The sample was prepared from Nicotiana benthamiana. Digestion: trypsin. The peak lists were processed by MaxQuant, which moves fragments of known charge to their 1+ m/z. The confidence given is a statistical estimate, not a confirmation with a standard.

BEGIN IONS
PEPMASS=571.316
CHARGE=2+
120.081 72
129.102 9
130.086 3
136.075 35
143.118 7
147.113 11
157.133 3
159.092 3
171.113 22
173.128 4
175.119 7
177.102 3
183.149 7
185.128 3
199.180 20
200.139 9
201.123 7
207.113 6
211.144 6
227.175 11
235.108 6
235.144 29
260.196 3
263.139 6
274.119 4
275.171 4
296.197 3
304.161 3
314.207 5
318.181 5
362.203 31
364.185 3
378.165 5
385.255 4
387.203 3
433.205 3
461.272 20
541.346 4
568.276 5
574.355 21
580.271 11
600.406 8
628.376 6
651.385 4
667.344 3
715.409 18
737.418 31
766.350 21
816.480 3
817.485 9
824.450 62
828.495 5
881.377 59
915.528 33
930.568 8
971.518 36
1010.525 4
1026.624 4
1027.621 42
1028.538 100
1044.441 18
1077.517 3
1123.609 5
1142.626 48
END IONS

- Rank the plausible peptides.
  1) IGFSYLVSQK	99%

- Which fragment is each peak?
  {"Imm-F": 120.08, "y1-H2O": 129.10, "y1-NH3": 130.09, "Imm-Y": 136.08, "a2": 143.12, "y1": 147.11, "b2": 171.11, "internal FS-CO": 207.11, "internal FS": 235.11, "y2": 275.17, "b3": 318.18, "y3": 362.20, "internal SYL": 364.19, "b4-H2O": 387.20, "y4": 461.27, "b5": 568.28, "y5": 574.36, "y6": 737.42, "y7": 824.45, "y8": 971.52, "y9-H2O": 1010.53, "y9": 1028.54}

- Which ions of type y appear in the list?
  y1, y2, y3, y4, y5, y6, y7, y8 and y9.

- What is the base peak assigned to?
  The identity of the m/z 1028.538 peak is y9: the last 9 residues (GFSYLVSQK), charge 1+.

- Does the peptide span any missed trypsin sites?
  None.